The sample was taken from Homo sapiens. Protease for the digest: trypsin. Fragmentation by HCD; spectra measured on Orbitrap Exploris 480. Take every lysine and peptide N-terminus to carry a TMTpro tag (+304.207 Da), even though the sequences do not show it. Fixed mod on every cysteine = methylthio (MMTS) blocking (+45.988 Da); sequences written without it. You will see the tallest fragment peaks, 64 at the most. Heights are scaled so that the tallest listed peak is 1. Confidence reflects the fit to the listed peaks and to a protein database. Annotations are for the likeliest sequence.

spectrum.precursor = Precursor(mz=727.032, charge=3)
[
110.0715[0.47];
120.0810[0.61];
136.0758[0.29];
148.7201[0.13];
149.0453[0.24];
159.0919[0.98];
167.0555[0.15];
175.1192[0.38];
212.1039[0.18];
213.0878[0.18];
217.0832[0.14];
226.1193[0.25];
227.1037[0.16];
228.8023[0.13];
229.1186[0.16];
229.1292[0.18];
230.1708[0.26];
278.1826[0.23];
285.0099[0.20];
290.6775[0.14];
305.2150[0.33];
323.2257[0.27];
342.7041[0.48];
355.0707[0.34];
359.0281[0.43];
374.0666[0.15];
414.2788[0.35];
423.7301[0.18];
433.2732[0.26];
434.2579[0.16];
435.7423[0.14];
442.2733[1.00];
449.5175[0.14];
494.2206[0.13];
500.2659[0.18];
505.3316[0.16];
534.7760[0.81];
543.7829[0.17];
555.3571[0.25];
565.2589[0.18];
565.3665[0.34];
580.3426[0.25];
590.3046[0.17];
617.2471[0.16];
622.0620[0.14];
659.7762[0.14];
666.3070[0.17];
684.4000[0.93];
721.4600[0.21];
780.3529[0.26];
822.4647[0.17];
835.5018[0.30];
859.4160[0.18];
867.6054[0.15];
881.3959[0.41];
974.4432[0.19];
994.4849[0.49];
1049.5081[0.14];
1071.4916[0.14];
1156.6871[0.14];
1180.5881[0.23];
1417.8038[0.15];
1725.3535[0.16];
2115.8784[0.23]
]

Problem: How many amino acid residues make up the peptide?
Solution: 16 residues in total.

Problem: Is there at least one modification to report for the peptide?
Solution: No, there is none to report.

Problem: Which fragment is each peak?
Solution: 175.1192: y1 +R; 494.2206: y4 +GCL; 565.2589: y5 +A; 666.3070: y6 +T; 780.3529: y7 +N; 881.3959: y8 +T; 994.4849: y9 +L; 1180.5881: y11 +SV; 442.2733: b1 +H; 555.3571: b2 +I; 278.1826: b2^2; 684.4000: b3 +E; 342.7041: b3^2; 435.7423: b4^2 +W; 500.2659: b5^2 +E; 543.7829: b6^2 +S; 534.7760: b6-H2O^2; 414.2788: a1; 217.0832: internal-ES; 110.0715: imm(H); 159.0919: imm(W); 305.2150: cleaved tag

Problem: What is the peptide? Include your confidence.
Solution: HIEWESVLTNTAGCLR
Estimated probability: 99%
Runners-up: -